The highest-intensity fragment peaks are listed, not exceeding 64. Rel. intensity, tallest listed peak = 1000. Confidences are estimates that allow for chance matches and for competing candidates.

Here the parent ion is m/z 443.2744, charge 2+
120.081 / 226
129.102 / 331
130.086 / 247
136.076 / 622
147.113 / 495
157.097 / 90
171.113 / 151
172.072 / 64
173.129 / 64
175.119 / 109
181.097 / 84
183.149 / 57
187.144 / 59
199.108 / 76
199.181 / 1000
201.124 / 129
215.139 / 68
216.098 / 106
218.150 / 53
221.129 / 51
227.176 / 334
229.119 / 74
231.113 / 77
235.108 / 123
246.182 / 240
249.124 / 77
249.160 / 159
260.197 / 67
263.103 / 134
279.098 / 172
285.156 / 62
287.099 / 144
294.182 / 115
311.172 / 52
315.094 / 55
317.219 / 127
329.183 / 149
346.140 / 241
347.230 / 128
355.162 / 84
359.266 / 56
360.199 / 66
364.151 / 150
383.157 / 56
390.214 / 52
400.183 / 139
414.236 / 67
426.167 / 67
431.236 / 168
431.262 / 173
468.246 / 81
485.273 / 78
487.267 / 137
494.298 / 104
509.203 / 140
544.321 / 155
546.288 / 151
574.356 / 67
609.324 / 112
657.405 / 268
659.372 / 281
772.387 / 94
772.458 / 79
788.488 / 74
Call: PTLSQLVK (highly likely)
PTMs: none | Elemental formula: C40H72N10O12 | Theoretical neutral mass: 884.5331 Da | Mass error: +1.3 ppm | Bond coverage: 6 of 7 | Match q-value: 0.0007 | Protein match: Small ribosomal subunit protein uS12 (rpsL, Q8RIL9) | Taxon: Fusobacterium nucleatum | Neutral mass: 884.534 Da | Order taken from the database: S4-Q5
What each peak is:
y1-H2O	129.102
y1-NH3	130.086
y1	147.113
a2	171.113
b2-H2O	181.097
b2	199.108
y2	246.182
b3-H2O	294.182
y3	359.266
y5	574.356
y7	788.488
Further peaks fit a co-eluting peptide: LLLDNGLK [z=2] - b2 227.176, y2 260.197, y3 317.219, y4 431.262, y5 546.288, y6 659.372, y7 772.458

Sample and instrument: Organism(s): Fusobacterium nucleatum subsp. nucleatum ATCC 23726. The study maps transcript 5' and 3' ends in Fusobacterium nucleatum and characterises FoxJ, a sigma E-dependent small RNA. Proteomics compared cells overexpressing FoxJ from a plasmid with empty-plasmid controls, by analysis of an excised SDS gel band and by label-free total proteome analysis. Conditions of this sample: strain: ATCC 23726; material: cells; genome: NZ_CP028109.1. Proteolytic enzyme: trypsin. Mass spectrometer: Orbitrap Fusion. Fragmentation method: HCD.